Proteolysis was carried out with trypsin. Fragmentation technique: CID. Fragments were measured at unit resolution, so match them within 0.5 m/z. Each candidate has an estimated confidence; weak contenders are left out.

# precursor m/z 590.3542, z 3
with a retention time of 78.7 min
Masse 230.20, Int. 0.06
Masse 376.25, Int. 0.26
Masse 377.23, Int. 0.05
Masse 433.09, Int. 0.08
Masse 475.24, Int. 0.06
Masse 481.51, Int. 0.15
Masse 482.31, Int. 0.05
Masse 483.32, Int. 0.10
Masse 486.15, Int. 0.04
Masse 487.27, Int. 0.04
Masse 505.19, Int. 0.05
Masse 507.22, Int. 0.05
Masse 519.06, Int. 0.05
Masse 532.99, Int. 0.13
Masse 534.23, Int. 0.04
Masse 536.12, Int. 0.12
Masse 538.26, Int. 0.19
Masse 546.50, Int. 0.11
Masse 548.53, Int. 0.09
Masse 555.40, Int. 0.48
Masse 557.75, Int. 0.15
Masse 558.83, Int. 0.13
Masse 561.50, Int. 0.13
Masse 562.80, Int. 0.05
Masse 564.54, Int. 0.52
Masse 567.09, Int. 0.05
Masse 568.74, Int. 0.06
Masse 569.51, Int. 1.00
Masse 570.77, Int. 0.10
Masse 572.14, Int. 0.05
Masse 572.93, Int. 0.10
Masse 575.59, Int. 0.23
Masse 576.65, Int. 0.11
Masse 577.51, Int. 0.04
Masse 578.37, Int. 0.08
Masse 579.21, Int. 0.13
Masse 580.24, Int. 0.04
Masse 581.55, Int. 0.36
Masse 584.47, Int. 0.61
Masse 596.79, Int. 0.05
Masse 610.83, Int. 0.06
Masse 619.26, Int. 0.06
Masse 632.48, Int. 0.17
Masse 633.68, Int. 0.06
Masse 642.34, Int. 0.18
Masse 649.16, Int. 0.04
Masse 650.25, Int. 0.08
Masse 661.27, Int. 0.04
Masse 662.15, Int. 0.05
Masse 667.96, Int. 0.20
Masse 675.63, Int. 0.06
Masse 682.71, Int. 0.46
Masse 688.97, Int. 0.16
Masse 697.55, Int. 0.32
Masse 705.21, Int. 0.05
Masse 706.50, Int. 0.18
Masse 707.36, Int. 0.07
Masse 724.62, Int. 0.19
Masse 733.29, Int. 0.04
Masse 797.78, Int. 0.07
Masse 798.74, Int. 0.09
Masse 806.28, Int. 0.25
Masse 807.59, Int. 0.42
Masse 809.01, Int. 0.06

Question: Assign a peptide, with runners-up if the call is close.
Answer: (tmt)-K(tmt)YNTVGVNIFR - 0.98

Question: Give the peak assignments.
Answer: 433.09 -> b(3)++, 483.32 -> b(4)++, 532.99 -> b(5)++, 561.50 -> b(6)++, 584.47 -> precursor-H2O+++, 610.83 -> b(7)++, 667.96 -> b(8)++, 724.62 -> b(9)++